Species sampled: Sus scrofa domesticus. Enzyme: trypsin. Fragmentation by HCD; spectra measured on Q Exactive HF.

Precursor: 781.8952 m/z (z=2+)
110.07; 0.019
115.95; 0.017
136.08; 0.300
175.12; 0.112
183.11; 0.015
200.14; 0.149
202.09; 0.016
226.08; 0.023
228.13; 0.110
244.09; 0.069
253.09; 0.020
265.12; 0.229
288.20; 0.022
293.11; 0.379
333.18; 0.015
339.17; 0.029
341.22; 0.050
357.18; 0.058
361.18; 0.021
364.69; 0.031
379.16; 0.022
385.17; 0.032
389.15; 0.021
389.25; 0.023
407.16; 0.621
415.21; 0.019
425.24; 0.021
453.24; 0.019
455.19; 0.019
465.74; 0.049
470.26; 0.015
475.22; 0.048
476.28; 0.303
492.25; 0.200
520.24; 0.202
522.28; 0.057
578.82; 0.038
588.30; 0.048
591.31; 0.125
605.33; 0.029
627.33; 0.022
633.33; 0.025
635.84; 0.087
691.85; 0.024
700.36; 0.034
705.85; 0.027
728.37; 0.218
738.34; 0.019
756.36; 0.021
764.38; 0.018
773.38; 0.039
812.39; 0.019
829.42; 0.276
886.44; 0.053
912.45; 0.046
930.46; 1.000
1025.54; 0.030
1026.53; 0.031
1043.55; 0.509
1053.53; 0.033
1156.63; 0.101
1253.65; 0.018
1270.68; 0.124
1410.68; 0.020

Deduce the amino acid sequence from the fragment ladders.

Precursor m/z = 781.8952, charge = 2+, neutral mass = 1561.776 Da.

From a start of water plus a proton (19.018), the y ions read from the C-terminal end:
y1 175.12: +156.10 = R
y2 288.20: +113.08 = L/I
y3 389.25: +101.05 = T
y4 476.28: +87.03 = S
y5 591.31: +115.03 = D
y6 728.37: +137.06 = H
y7 829.42: +101.05 = T
y8 930.46: +101.04 = T
y9 1043.55: +113.09 = L/I
y10 1156.63: +113.08 = L/I
y11 1270.68: +114.05 = N
Subtracting the last y ion from MH+: 292.10 = a gap, perhaps E + Y

b fragments, read from the N-terminus, starting with one proton (1.007):
b2 293.11: +292.10 = a gap, perhaps E + Y
b3 407.16: +114.05 = N
b4 520.24: +113.08 = L/I
b5 633.33: +113.09 = L/I

Partial sequence: [gap 292.10]NLLTTHDSTLR. L is written for L/I.

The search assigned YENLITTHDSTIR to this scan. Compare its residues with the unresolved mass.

Gap 292.10 -> YE (292.106)
Peptide mass: 1561.774 Da (calculated).

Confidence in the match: near certain, 99%
Annotated peaks: y8 (930.46); b3 (407.16); y9 (1043.55); b2 (293.11); y4 (476.28); Y immonium (136.08); y7 (829.42); a2 (265.12); y6 (728.37); b4 (520.24); a4 (492.25); internal NL-CO (200.14); y5 (591.31); y11 (1270.68); y1 (175.12); internal NL (228.13); y10 (1156.63); y11²⁺ (635.84); internal EN (244.09); internal ENL (357.18); y9²⁺ (522.28); internal NLI (341.22); y8²⁺ (465.74); y8-H2O (912.45); p-NH3²⁺ (773.38); y10²⁺ (578.82); y12²⁺ (700.36); y9-NH3 (1026.53); y6²⁺ (364.69); y9-H2O (1025.54); internal ENL-H2O (339.17); a5 (605.33); b5 (633.33); y12-NH3²⁺ (691.85); y3 (389.25); internal EN-H2O (226.08); y2 (288.20); y11-NH3²⁺ (627.33); a3 (379.16); b3-H2O (389.15); internal HD (253.09); y7-NH3 (812.39); H immonium (110.07); y7²⁺ (415.21); internal TTHD (455.19); y11-NH3 (1253.65); internal ENLI (470.26)